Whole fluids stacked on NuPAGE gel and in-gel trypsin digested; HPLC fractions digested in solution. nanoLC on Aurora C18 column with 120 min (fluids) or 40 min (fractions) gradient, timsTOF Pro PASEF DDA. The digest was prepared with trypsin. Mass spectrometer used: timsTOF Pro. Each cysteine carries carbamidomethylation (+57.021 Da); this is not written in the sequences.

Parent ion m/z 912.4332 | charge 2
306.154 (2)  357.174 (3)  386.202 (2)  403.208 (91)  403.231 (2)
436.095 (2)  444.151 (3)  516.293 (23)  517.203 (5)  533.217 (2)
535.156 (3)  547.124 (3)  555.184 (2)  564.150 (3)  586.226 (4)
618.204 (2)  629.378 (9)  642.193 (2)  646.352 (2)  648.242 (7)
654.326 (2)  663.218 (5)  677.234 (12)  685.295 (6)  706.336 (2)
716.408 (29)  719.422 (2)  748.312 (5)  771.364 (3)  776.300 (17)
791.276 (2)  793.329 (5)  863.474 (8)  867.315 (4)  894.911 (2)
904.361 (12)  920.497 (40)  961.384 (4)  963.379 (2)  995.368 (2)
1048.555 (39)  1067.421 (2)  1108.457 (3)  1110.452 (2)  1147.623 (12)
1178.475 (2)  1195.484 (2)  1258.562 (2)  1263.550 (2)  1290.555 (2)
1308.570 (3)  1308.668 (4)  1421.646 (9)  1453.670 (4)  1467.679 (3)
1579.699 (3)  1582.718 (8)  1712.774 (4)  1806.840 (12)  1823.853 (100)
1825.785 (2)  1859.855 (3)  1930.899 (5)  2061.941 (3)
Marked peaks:
- y2, 306.15
- b3, 357.17
- y3, 403.21
- int DCC, 436.10
- y4, 516.29
- b4, 517.20
- int QDCC, 564.15
- y5, 629.38
- y11++, 654.33
- b5, 677.23
- y6, 716.41
- b6, 776.30
- y7, 863.47
- b7, 904.36
- y8, 920.50
- b8, 961.38
- y9, 1048.56
- b9, 1108.46
- y10, 1147.62
- b10, 1195.48
- b11-H2O, 1290.56
- b11, 1308.57
- b12, 1421.65
- y12, 1467.68
- y13, 1582.72
- parent, 1823.85
First choice: LQDCCVQGFSLIPMR
Estimated probability: 99%
Molecular formula: C77H126N22O23S3 | Calculated monoisotopic mass: 1822.8528 Da | Error: -0.5 ppm | Bond coverage: 12 of 14 | Order not shown by the fragments: L1-Q2, M14-R15